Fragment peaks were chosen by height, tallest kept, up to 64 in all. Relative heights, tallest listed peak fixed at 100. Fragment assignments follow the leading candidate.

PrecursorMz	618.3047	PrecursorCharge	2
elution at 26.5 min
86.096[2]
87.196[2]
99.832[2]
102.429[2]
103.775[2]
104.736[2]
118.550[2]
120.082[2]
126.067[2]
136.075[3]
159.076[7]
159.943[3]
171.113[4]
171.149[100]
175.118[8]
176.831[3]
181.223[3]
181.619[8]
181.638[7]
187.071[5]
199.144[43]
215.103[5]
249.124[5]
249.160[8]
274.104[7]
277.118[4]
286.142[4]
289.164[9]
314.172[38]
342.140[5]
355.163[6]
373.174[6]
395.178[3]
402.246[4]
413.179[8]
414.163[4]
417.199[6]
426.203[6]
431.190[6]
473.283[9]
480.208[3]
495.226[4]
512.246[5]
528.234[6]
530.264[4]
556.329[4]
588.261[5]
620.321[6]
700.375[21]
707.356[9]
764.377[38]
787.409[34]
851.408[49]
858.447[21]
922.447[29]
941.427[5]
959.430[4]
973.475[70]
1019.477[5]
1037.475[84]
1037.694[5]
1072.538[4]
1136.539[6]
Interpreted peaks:
175.118 → y(1)
289.164 → y(2)
402.246 → y(3)
473.283 → y(4)
620.321 → y(5)
707.356 → y(6)
764.377 → y(7)
851.408 → y(8)
426.203 → y(8)++
922.447 → y(9)
1037.475 → y(10)
1136.539 → y(11)
199.144 → b(2)
314.172 → b(3)
700.375 → y(7)-CH4SO
787.409 → y(8)-CH4SO
417.199 → y(8)-H2O++
858.447 → y(9)-CH4SO
973.475 → y(10)-CH4SO
1019.477 → y(10)-H2O
1072.538 → y(11)-CH4SO
171.149 → a(2)
159.076 → internal AS
187.071 → internal DA
215.103 → internal VD
274.104 → internal DAS
286.142 → internal VDA
373.174 → internal VDAS
86.096 → immonium L/I
Best candidate: VVDASGSM(+15.99)ALNR
Match confidence: 99%
PTMs: oxidation on M8
Elemental formula: C49H86N16O19S
Theoretical neutral mass: 1234.5976 Da
Mass error: -2.2 ppm
Explained intensity: 82%
Neutral mass: 1234.595 Da

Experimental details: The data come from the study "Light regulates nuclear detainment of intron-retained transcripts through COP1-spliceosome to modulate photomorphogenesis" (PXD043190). Species: Arabidopsis thaliana. Digestion enzyme: trypsin. The instrument in this experiment was Orbitrap Fusion; ions were fragmented by HCD.